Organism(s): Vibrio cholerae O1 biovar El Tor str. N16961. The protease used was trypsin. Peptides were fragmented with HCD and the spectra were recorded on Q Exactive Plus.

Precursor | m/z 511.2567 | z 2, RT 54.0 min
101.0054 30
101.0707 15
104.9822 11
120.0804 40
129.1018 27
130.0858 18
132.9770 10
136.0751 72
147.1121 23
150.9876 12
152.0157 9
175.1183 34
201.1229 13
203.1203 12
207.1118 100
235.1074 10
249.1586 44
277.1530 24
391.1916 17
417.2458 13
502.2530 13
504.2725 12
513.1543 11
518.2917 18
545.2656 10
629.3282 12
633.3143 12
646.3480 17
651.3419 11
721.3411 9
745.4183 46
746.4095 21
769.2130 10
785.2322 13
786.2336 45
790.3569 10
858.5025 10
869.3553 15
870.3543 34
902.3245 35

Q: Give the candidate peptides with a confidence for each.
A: QGGQFISER [very strong]

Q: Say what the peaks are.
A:
120.0804	imm(F)
175.1183	y1
391.1916	y3
101.0707	a1
502.2530	p-H2O++
504.2725	y4
651.3419	y5